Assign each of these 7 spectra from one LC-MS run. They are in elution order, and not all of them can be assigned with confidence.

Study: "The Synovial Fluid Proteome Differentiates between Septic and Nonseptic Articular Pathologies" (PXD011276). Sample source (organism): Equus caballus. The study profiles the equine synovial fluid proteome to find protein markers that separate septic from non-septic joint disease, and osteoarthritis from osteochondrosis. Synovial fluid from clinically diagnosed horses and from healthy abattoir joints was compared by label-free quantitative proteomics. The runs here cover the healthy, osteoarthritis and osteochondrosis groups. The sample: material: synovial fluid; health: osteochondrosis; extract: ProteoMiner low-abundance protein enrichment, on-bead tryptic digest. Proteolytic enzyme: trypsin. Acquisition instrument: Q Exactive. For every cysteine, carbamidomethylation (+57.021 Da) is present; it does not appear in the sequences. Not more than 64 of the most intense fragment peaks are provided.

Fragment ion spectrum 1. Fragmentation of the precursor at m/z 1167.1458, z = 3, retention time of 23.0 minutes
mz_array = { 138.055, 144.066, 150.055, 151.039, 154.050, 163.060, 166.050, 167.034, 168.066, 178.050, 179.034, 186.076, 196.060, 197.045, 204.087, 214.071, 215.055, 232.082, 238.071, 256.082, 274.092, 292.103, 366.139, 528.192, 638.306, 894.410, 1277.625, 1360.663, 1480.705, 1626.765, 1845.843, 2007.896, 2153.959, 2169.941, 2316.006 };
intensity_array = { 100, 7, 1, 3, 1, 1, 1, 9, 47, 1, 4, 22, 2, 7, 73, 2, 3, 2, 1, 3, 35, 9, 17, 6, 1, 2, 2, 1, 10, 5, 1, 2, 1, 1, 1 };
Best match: unassigned

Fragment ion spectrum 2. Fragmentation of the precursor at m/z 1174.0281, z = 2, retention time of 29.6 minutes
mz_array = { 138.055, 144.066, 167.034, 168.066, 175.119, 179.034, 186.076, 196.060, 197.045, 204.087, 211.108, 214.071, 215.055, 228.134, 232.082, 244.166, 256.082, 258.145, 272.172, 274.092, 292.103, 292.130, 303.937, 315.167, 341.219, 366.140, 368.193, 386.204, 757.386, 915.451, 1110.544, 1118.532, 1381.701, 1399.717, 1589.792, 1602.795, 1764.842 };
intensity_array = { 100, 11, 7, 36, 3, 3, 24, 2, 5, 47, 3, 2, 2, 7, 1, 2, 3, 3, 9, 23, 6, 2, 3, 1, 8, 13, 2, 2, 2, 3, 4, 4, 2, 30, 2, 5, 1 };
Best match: VQSAVGTGPTTEPR, carrying O-linked sugar of composition HexNAc1Hex1NeuAc2 (+947.323 Da) at an undetermined site
P(correct): 90%
Assignments: {"ox HexNAc fragment": 138.055, "ox HexNAc fragment": 144.066, "ox HexNAc-2H2O": 168.066, "y(1)": 175.119, "ox HexNAc-H2O": 186.076, "ox HexNAc": 204.087, "b(2)-NH3": 211.108, "b(2)": 228.134, "int. SAV": 258.145, "y(2)": 272.172, "ox NeuAc-H2O": 274.092, "ox NeuAc": 292.103, "b(3)": 315.167, "ox HexHexNAc": 366.140, "b(4)-H2O": 368.193, "b(4)": 386.204, "y(7)": 757.386, "y(9)": 915.451, "b(12)-H2O": 1110.544, "Y0": 1399.717, "Y1": 1602.795}

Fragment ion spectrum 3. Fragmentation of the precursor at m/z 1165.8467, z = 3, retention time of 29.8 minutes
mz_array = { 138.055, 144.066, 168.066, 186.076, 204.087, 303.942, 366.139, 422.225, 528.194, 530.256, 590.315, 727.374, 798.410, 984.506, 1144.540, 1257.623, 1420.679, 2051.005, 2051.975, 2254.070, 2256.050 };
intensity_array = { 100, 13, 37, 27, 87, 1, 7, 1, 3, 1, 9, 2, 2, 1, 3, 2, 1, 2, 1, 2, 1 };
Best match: no reliable match

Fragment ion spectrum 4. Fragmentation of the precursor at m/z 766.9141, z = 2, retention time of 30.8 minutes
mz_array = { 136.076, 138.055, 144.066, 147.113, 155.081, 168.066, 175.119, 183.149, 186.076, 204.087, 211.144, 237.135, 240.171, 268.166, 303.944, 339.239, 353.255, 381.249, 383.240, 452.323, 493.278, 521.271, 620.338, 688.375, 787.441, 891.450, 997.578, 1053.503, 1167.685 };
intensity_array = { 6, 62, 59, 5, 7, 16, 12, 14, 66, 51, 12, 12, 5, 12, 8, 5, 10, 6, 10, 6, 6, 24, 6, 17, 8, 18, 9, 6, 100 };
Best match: LGPLVAQAAT(+365.13)AR
P(correct): 90%
Assignments: {"ox HexNAc fragment": 138.055, "ox HexNAc fragment": 144.066, "int. GP": 155.081, "ox HexNAc-2H2O": 168.066, "y(1)": 175.119, "int. PL-CO": 183.149, "ox HexNAc-H2O": 186.076, "ox HexNAc": 204.087, "int. PL": 211.144, "a(3)": 240.171, "b(3)": 268.166, "a(4)": 353.255, "b(4)": 381.249, "y(7)": 688.375, "y(8)": 787.441, "y(10)": 997.578, "Y0": 1167.685}

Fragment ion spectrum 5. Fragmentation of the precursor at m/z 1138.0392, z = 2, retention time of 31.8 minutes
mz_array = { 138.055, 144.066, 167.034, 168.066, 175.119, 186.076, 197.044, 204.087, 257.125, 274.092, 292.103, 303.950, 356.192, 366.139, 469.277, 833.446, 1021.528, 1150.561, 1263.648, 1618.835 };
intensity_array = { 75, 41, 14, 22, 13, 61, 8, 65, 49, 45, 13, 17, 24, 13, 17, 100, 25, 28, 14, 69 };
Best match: GAQVLESTPPPHVMR, carrying O-linked sugar of composition HexNAc1Hex1NeuAc1 (+656.228 Da) at an undetermined site
P(correct): 90%
Assignments: {"ox HexNAc fragment": 138.055, "ox HexNAc fragment": 144.066, "ox HexNAc-2H2O": 168.066, "y(1)": 175.119, "ox HexNAc-H2O": 186.076, "ox HexNAc": 204.087, "b(3)": 257.125, "ox NeuAc-H2O": 274.092, "ox NeuAc": 292.103, "b(4)": 356.192, "ox HexHexNAc": 366.139, "b(5)": 469.277, "y(7)": 833.446, "y(9)": 1021.528, "y(10)": 1150.561, "y(11)": 1263.648, "Y0": 1618.835}

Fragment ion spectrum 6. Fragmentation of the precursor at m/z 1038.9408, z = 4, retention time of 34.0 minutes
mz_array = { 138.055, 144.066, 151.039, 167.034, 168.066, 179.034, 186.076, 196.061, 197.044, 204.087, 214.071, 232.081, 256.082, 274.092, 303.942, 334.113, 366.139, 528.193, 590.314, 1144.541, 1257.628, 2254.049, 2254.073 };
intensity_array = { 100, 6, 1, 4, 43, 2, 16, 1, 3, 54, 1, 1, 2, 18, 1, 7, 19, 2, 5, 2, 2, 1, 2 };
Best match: no confident match

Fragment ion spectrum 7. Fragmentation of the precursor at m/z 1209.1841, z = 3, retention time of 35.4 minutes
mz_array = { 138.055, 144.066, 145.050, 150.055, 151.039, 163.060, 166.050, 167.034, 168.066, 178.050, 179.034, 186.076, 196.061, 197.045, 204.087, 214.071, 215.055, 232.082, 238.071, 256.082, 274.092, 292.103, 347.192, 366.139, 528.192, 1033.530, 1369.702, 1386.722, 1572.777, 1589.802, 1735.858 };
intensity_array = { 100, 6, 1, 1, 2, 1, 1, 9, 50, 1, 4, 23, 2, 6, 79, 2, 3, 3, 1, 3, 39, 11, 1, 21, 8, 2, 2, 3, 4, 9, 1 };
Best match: no reliable match